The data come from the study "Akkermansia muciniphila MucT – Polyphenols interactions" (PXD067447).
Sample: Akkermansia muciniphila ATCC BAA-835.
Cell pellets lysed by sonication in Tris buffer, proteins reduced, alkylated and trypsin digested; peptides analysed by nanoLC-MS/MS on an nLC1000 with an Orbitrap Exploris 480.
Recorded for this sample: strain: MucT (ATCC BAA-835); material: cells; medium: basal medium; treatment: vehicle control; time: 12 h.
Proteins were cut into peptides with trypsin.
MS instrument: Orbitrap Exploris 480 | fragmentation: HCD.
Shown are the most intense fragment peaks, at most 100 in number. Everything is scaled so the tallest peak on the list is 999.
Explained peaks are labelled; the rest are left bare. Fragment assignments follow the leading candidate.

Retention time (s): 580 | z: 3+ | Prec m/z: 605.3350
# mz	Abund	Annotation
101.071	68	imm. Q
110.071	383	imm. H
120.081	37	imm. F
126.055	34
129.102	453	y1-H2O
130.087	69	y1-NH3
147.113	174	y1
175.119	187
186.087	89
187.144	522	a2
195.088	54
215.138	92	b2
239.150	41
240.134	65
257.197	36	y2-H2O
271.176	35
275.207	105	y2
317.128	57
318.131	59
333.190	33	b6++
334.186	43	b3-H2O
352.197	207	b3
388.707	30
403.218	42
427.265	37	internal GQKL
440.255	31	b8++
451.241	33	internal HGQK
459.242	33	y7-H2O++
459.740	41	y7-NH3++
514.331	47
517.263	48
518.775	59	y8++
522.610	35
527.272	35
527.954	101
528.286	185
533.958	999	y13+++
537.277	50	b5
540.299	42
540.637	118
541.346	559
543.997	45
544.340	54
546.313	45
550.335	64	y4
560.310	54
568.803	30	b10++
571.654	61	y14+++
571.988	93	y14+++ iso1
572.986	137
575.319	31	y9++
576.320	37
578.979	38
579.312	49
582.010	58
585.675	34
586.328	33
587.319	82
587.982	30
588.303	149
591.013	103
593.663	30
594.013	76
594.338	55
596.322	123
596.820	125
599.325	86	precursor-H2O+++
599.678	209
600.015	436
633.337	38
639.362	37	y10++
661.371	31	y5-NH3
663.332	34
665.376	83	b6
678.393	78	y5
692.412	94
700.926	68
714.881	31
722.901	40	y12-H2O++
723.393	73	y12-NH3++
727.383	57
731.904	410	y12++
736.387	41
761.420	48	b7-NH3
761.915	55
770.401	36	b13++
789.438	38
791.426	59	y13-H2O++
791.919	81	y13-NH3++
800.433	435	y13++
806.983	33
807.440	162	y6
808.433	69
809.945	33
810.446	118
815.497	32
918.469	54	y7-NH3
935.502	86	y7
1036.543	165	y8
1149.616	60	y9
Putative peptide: TLHGQKLTQEQFQKK (99%)
Calculated mass: 1812.9846 Da
Mass error: -0.8 ppm
Share of listed intensity explained: 56%
Backbone bonds with an ion: 12 of 14
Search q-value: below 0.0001
Protein: PpiC-type peptidyl-prolyl cis-trans isomerase (Amuc_0167, B2ULW7)
Position in protein: 154-168
Species: Akkermansia muciniphila